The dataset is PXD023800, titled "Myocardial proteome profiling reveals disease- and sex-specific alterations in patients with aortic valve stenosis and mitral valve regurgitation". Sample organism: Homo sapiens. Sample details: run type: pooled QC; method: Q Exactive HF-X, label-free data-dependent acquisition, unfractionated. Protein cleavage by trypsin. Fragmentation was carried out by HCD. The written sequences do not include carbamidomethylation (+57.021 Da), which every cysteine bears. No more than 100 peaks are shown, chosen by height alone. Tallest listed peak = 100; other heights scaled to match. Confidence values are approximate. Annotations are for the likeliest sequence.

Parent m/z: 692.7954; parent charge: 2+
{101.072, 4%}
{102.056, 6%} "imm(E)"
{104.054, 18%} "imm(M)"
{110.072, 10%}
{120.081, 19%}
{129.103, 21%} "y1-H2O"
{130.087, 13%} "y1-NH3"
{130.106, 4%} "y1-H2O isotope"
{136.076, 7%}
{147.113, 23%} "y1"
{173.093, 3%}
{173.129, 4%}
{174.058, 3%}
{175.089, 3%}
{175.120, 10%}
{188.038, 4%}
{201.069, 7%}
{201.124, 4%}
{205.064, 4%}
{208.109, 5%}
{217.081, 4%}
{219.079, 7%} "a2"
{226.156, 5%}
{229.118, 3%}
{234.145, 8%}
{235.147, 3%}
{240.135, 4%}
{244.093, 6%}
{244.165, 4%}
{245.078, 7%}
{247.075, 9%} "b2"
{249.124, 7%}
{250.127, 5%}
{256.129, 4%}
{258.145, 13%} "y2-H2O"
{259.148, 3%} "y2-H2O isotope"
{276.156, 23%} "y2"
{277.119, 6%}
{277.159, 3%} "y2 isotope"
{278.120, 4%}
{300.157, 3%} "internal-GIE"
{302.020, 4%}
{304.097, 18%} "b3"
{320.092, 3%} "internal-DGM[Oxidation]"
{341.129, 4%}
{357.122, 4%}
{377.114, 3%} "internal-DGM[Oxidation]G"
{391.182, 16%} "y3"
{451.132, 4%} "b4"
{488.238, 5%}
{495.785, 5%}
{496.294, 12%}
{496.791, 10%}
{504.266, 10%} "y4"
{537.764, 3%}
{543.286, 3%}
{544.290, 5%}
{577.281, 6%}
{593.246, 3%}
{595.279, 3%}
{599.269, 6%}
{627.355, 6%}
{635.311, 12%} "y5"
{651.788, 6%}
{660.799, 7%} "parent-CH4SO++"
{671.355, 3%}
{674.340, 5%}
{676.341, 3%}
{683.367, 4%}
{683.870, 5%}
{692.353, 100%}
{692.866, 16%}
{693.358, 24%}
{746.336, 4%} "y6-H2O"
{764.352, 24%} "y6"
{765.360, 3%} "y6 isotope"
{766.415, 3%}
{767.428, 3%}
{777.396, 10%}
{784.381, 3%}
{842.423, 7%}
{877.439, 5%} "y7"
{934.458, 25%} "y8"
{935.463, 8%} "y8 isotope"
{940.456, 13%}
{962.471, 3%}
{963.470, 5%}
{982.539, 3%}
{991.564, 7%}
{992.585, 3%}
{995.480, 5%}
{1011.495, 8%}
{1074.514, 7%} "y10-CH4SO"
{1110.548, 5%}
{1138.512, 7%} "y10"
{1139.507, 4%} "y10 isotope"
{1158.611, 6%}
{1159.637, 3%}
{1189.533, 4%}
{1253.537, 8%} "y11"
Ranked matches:
#1 MDGM[Oxidation]GIEMIDEK 0.99
PTMs: oxidation on M4
Mass error: +3.0 ppm
Intensity explained: 39%
Cleavages seen: 11 of 11
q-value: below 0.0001
Apparently also in the isolation window: ENMAYTVECLR, charge 2, m/z 693.31; its peaks: y1 175.120, b2 244.093, y4 577.281, y5 676.341, y6 777.396, y7 940.456, y8 1011.495